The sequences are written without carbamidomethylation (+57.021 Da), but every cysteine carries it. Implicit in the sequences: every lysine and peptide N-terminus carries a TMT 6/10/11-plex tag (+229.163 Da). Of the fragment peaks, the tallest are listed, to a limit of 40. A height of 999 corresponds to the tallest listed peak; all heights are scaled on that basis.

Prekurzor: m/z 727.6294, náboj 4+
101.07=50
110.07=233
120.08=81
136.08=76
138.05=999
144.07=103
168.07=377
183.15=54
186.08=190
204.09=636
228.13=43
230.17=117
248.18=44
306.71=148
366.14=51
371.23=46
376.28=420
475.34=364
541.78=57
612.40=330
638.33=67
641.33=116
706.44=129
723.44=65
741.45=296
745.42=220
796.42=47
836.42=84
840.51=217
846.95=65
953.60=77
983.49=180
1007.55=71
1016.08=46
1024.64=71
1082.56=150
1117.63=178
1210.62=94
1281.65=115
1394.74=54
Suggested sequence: TNSTFVQALVEHVK carrying about 876 Da of N-glycan of unsettled composition [90%]
Interpreted peaks: 376.28 [y1+], 475.34 [y2+], 612.40 [y3+], 306.71 [y3++], 741.45 [y4+], 371.23 [y4++], 840.51 [y5+], 953.60 [y6+], 1024.64 [y7+], 723.44 [y4-H2O+], 138.05 [HexNAc fragment], 144.07 [HexNAc fragment], 168.07 [HexNAc-2H2O], 186.08 [HexNAc-H2O], 204.09 [HexNAc], 366.14 [HexHexNAc], 745.42 [Y1+++], 1016.08 [Y0++], 1117.63 [Y1++], 228.13 [int. VQ], 101.07 [immonium Q], 110.07 [immonium H], 120.08 [immonium F], 230.17 [tag ion]

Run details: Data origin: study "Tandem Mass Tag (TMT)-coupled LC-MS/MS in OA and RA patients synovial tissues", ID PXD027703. The specimen is from Homo sapiens. Conditions of this sample: run type: fraction series; material: synovial tissue; mixed groups: rheumatoid arthritis pools and osteoarthritis pools; extract: high pH reversed-phase peptide fraction. Enzyme used for proteolysis: trypsin. Fragmentation was carried out by HCD, with Q Exactive as the instrument.